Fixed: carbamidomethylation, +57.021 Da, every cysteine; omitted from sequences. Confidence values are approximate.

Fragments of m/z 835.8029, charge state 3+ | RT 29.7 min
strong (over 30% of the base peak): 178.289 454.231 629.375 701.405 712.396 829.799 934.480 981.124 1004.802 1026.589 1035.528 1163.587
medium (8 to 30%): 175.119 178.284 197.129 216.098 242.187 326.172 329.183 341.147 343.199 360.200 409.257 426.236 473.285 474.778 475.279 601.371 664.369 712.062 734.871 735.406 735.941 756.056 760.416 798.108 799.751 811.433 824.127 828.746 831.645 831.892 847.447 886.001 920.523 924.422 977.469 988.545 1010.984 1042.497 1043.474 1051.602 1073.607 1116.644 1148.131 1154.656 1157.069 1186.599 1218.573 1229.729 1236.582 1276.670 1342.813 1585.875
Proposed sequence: LPDQPLAGKPVLIQTSSMGVIGGAR - 99%
Mods: none
Elemental formula: C110H189N31O33S
Theoretical neutral mass: 2504.3785 Da
Intensity explained: 55%
Backbone bonds with an ion: 18 of 24
From protein: Quinone reductase (chrR, P0AGE7)
Residues: 101-125
Precursor neutral mass: 2504.387 Da
Order taken from the database: P5-L6, G8-K9, P10-V11, G19-V20, G22-A24
Fragment assignments: 175.119 = y1, 197.129 = int(PV), 326.172 = b3, 341.147 = int(PDQ), 343.199 = int(IQT), 360.200 = y4, 426.236 = a4, 454.231 = b4, 473.285 = y5, 629.375 = y7, 664.369 = b6, 735.406 = b7, 735.941 = b14^2, 760.416 = y8, 798.108 = y24^3, 829.799 = p-H2O^3, 847.447 = y9, 886.001 = y18^2, 920.523 = b9, 934.480 = y10, 1026.589 = y21^2, 1035.528 = y11, 1073.607 = b21^2, 1116.644 = b11, 1148.131 = y23^2, 1163.587 = y12, 1229.729 = b12, 1276.670 = y13, 1342.813 = b13, 1585.875 = y16

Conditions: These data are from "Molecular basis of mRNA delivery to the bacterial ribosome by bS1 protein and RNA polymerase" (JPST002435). Organism of origin: Escherichia coli. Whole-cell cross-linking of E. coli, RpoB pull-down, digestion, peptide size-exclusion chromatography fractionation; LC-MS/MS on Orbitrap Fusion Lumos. Protease for the digest: trypsin. Acquisition details: instrument Orbitrap Fusion Lumos, fragmentation HCD.